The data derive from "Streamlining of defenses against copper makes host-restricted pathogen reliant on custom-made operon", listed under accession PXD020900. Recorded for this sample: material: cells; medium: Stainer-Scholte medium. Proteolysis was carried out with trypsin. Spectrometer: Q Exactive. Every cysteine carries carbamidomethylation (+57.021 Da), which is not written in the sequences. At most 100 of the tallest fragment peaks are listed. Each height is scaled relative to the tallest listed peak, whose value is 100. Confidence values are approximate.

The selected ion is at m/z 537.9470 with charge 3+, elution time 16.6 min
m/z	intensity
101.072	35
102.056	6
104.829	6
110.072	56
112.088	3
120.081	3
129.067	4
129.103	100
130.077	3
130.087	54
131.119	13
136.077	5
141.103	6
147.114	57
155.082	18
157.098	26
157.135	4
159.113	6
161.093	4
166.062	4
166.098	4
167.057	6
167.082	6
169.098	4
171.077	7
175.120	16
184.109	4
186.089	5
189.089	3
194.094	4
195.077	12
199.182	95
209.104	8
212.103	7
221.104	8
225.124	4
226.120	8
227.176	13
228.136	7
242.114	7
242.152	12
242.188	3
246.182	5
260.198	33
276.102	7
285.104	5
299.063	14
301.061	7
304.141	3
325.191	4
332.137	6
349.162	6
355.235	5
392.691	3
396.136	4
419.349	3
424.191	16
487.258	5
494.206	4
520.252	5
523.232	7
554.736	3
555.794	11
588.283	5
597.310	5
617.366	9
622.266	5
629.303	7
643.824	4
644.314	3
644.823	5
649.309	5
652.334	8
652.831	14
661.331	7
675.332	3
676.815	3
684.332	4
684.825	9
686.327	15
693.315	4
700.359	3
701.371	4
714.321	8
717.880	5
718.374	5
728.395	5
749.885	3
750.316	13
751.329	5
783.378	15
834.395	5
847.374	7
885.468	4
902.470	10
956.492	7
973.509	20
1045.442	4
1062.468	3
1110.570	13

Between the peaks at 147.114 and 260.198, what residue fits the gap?
The gap equals 113.084 and corresponds to leucine or isoleucine (L/I), which has a residue mass of 113.084.

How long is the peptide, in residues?
13 amino acid residues.

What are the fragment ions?
147.114: y1+
260.198: y2+
902.470: y7+
973.509: y8+
487.258: y8++
1110.570: y9+
555.794: y9++
629.303: y10++
749.885: y12++
227.176: b2+
355.235: b3+
129.103: y1-H2O+
130.087: y1-NH3+
242.188: y2-H2O+
956.492: y8-NH3+
597.310: y10-CH4SO++
684.332: y11-H2O++
684.825: y11-NH3++
717.880: y12-CH4SO++
199.182: a2+
101.072: imm. Q
102.056: imm. E
110.072: imm. H
112.088: imm. R-NH3

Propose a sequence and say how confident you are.
LLQM(ox)HANNREEIK
Est. probability: 0.99

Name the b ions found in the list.
b2 and b3.

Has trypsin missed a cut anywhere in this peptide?
1: after R9.

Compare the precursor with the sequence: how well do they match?
The theoretical m/z is 537.9472, which gives an error of -0.4 ppm.

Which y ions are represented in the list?
y1, y2, y7, y8, y9, y10 and y12.